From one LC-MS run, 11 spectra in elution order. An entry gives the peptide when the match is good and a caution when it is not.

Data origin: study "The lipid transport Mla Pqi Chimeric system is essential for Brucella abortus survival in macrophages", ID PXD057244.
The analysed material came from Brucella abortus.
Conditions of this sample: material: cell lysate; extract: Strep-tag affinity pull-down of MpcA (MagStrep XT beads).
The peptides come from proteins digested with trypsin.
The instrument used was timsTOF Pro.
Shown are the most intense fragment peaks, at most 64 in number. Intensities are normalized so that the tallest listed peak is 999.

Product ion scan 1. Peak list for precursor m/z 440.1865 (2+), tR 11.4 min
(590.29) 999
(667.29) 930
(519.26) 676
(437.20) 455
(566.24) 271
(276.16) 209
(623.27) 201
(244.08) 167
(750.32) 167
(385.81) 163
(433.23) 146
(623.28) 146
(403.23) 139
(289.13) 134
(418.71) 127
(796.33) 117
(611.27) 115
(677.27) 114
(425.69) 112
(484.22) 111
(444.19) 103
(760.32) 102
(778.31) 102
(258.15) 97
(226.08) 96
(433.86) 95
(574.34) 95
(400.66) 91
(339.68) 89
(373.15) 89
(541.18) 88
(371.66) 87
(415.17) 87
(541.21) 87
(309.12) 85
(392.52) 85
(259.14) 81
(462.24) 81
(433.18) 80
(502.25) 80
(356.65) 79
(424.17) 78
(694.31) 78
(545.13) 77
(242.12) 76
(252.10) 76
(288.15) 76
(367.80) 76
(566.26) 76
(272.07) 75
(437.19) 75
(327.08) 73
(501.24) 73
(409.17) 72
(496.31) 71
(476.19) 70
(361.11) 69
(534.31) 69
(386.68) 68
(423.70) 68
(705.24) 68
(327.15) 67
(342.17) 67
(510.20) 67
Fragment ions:
276.16 → y2
462.24 → y3
519.26 → y4
590.29 → y5
750.32 → y6
361.11 → b3
258.15 → y2-H2O
501.24 → y4-H2O
272.07 → b2-H2O
444.19 → internal AGWE
Likeliest peptide: EC(cam)AGWEK 0.90
Elemental formula: C37H54N10O13S
Calculated monoisotopic mass: 878.3593 Da
Bond coverage: 5 of 6
Organism: Brucella abortus

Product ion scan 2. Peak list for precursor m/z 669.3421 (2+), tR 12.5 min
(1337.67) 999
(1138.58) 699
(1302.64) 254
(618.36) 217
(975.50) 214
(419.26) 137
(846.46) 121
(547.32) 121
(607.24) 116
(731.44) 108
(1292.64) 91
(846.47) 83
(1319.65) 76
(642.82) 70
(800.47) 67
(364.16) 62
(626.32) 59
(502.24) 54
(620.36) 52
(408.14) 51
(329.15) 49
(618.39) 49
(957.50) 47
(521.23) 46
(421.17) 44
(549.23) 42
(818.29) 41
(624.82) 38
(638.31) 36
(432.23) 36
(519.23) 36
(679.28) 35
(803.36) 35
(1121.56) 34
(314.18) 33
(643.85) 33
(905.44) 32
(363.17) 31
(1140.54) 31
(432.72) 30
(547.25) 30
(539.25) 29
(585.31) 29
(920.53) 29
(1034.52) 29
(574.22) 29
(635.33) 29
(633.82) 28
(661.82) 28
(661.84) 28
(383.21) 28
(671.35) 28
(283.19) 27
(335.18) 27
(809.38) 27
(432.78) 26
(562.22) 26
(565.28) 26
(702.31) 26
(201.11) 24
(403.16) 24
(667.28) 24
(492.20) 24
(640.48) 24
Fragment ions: -
Likeliest peptide: unassigned

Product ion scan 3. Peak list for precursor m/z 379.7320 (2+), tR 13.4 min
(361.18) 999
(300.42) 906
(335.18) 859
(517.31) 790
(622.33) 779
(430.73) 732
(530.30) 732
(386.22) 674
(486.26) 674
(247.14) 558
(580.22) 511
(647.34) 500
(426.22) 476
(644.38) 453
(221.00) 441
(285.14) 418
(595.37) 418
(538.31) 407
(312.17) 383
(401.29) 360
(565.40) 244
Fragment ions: -
Likeliest peptide: unidentified

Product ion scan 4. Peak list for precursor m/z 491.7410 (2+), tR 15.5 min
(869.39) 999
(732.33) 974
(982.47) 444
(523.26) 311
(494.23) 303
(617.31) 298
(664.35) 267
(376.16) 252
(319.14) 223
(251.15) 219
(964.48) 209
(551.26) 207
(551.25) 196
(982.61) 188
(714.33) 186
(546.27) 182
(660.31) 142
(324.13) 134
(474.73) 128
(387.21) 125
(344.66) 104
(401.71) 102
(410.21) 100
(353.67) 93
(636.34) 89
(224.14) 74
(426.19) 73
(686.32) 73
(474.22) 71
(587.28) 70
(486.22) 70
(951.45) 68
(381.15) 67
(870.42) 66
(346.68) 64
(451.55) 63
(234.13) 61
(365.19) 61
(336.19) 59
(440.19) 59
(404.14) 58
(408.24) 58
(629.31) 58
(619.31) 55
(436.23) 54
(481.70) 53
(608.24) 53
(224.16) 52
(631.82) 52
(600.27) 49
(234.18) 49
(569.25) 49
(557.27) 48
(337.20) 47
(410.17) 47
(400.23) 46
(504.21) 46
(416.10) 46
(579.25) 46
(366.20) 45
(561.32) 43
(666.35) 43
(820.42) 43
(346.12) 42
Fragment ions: -
Likeliest peptide: unassigned

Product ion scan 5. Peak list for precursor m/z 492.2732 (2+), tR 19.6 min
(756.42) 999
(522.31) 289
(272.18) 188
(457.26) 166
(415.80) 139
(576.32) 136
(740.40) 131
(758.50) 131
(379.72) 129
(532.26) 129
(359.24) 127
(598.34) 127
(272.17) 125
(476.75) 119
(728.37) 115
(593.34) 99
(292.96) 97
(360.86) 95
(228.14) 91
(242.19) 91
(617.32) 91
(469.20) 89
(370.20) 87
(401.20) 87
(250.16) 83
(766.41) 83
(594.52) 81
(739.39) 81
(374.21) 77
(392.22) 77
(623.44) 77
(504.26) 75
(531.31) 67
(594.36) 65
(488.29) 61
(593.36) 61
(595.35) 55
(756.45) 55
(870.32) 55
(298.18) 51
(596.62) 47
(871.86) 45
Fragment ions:
272.18 → y2
522.31 → y4
593.36 → y5
756.42 → y6
228.14 → b2
392.22 → y3-NH3
576.32 → y5-NH3
739.39 → y6-NH3
370.20 → y6-NH3 2+
Likeliest peptide: NLYALHPR 0.65

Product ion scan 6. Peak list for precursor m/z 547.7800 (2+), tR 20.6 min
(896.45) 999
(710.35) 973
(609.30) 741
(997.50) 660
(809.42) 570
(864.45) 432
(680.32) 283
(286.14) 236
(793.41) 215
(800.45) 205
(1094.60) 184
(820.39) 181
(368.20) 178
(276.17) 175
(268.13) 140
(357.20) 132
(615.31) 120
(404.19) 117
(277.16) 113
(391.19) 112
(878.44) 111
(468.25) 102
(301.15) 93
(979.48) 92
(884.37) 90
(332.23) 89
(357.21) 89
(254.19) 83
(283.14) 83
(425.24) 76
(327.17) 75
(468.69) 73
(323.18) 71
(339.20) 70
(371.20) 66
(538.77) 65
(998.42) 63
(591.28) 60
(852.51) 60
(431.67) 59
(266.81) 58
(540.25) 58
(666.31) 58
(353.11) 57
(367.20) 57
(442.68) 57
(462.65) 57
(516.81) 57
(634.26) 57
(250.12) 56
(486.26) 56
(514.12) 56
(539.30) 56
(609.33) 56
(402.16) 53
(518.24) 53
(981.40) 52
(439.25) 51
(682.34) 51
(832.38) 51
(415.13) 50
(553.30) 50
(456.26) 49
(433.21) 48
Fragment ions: -
Likeliest peptide: no peptide assigned

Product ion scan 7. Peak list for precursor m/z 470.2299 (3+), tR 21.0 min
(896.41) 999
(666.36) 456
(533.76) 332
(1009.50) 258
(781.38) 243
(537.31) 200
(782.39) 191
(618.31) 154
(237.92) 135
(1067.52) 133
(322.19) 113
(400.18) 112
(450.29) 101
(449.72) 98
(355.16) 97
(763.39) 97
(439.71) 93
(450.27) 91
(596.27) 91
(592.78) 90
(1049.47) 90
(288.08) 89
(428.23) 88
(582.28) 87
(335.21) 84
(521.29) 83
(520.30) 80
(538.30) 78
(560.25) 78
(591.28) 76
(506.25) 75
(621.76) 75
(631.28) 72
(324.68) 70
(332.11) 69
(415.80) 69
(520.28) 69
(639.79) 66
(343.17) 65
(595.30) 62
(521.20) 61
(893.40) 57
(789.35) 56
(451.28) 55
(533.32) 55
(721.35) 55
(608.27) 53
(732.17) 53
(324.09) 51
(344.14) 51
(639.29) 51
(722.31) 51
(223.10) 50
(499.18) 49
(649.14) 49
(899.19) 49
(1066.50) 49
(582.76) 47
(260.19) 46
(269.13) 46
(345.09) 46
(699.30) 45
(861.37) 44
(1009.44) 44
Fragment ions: -
Likeliest peptide: no reliable match

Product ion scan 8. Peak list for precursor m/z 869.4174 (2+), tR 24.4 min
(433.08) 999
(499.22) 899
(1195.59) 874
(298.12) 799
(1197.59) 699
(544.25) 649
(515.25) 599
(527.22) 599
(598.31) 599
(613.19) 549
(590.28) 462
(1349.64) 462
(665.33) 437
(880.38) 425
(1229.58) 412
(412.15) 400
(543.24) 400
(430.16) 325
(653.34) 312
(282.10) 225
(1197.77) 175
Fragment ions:
1195.59 → y11
598.31 → y11 2+
430.16 → b4
543.24 → b5
412.15 → b4-H2O
515.25 → a5
Likeliest peptide: EANDIPPDTEIPNNAK 0.60

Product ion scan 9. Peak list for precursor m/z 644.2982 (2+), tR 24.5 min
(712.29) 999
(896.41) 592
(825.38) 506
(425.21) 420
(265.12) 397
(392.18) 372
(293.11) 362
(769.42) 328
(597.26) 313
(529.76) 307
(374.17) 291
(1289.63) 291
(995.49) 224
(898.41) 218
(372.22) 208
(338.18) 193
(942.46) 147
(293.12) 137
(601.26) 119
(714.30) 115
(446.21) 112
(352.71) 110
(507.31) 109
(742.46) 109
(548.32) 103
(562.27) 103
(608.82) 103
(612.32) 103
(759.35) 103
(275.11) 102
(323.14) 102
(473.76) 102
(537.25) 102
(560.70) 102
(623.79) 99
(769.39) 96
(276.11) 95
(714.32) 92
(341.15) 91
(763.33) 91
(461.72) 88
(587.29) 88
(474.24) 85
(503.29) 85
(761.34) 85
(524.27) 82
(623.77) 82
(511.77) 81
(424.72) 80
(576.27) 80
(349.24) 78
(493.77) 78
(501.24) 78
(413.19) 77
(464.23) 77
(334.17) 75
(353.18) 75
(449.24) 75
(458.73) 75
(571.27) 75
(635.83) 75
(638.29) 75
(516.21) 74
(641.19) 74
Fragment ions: -
Likeliest peptide: unassigned

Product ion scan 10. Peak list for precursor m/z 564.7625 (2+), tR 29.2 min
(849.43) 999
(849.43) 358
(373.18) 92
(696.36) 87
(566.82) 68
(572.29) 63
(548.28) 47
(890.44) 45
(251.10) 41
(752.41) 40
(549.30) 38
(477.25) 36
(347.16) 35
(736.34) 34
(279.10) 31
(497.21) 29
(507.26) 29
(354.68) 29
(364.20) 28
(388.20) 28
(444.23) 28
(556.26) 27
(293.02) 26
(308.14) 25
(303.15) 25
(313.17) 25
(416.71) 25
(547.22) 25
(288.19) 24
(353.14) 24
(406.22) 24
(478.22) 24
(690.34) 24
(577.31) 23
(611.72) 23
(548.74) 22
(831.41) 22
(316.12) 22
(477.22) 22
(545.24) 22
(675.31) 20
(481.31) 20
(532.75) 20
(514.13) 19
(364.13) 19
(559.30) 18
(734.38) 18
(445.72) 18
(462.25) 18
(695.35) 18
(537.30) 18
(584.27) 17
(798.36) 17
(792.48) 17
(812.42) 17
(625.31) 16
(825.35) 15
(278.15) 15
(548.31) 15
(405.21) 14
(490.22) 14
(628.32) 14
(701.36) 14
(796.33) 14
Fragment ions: -
Likeliest peptide: none found

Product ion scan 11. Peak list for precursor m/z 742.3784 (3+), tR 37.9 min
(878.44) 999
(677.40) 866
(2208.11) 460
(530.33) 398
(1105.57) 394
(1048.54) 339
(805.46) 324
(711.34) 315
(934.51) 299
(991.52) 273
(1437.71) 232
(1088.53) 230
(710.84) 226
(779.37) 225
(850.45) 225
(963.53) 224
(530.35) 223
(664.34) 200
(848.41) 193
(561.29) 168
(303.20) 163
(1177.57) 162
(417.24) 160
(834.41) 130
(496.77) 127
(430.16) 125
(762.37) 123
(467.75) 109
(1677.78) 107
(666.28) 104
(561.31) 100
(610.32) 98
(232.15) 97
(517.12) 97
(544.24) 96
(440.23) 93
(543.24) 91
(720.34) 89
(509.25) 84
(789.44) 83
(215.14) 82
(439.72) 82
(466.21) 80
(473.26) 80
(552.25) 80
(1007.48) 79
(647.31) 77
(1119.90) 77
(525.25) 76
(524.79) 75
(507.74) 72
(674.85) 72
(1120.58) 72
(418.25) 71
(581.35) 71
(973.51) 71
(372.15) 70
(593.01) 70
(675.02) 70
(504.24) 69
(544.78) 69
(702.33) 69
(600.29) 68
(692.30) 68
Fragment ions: -
Likeliest peptide: unidentified